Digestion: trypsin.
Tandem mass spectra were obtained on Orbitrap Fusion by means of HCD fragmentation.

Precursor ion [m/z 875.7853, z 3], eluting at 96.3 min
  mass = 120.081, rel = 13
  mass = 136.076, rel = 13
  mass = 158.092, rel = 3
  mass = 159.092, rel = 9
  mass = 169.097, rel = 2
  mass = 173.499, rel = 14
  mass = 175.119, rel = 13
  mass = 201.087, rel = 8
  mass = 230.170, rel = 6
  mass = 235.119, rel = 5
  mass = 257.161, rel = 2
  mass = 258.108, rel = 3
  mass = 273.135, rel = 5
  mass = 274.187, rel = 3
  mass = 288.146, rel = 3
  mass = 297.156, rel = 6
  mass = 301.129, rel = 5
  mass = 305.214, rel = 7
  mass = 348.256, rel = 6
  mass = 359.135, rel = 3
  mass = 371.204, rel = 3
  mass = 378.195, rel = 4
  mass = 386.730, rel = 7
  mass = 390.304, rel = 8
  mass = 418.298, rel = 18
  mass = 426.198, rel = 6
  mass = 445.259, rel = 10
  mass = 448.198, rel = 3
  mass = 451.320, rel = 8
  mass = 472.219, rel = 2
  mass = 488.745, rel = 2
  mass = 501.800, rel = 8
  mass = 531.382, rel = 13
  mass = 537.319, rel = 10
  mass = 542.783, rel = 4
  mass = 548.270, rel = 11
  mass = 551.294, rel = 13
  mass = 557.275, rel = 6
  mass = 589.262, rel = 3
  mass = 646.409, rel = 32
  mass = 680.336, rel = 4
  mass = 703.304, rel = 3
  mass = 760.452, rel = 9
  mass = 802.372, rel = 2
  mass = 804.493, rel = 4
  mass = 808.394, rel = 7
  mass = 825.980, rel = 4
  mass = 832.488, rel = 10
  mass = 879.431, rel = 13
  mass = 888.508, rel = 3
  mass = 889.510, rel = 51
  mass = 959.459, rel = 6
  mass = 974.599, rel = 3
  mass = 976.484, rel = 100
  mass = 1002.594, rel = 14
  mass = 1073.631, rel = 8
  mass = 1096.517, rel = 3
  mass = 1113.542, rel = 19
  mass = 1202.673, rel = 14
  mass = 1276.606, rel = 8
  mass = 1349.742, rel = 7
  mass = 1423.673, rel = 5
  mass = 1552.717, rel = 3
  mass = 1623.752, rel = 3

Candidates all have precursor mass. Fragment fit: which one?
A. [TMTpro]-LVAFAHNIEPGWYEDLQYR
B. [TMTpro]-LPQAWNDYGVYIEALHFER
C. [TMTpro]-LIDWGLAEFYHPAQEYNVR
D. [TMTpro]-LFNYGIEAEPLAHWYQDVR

Final answer: C, [TMTpro]-LIDWGLAEFYHPAQEYNVR. Matches (b and y ions) = 2 for A, 2 for B, 23 for C and 4 for D.

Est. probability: 0.99
Assigned peaks:
  120.081 F immonium
  136.076 Y immonium
  158.092 y1-NH3
  159.092 W immonium
  169.097 PA internal
  175.119 y1
  201.087 AE internal
  235.119 HP internal
  257.161 y2-NH3
  258.108 QE internal
  273.135 YH-CO internal
  274.187 y2
  297.156 PAQ internal
  301.129 YH internal
  305.214 whole tag
  359.135 DWG internal
  371.204 y3-NH3
  390.304 a1
  418.298 b1
  426.198 PAQE internal
  448.198 FYH internal
  472.219 IDWG internal
  488.745 y8++
  531.382 b2
  548.270 y9-H2O++
  551.294 y4
  557.275 y9++
  589.262 PAQEY internal
  646.409 b3
  680.336 y5
  703.304 PAQEYN internal
  804.493 a4
  808.394 y6
  832.488 b4
  879.431 y7
  889.510 b5
  959.459 y8-NH3
  974.599 a6
  976.484 y8
  1002.594 b6
  1073.631 b7
  1096.517 y9-NH3
  1113.542 y9
  1202.673 b8
  1276.606 y10
  1349.742 b9
  1423.673 y11
  1552.717 y12
  1623.752 y13